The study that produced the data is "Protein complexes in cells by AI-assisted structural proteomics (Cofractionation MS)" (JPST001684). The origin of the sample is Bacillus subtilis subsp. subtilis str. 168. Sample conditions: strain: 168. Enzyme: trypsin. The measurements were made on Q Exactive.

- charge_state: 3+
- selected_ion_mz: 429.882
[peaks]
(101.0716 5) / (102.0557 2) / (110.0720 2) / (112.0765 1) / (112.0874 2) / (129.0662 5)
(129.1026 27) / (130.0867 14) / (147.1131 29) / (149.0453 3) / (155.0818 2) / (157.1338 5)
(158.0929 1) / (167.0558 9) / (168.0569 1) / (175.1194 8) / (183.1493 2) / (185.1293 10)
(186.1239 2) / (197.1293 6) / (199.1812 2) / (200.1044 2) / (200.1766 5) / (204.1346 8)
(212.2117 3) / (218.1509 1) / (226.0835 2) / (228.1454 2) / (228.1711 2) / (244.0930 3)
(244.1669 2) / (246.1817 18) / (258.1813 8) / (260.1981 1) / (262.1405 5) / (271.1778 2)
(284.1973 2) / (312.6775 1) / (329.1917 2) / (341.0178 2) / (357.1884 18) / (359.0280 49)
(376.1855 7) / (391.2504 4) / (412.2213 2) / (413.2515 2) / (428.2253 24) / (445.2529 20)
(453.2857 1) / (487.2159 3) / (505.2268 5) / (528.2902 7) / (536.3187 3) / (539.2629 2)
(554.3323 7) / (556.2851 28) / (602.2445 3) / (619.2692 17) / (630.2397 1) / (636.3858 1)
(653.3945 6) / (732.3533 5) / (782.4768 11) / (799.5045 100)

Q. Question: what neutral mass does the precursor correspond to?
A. The calculation (m/z − 1.00728) × 3 returns 1286.624 Da.

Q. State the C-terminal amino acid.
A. K, lysine.

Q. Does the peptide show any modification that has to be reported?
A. No modification to report.

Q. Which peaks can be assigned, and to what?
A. [(147.1131, "y1"), (262.1405, "y2"), (376.1855, "y3"), (505.2268, "y4"), (619.2692, "y5"), (732.3533, "y6"), (228.1454, "b2"), (357.1884, "b3"), (428.2253, "b4"), (556.2851, "b5"), (129.1026, "y1-H2O"), (130.0867, "y1-NH3"), (487.2159, "y4-H2O"), (602.2445, "y5-NH3"), (539.2629, "b5-NH3"), (329.1917, "a3"), (528.2902, "a5"), (101.0716, "immonium Q"), (102.0557, "immonium E"), (112.0874, "immonium R-NH3")]

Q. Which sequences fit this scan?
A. RAEAQINENDK 99%

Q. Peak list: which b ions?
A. b2, b3, b4 and b5.

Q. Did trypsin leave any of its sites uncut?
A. The missed-cleavage count is 1, with no cut after R1.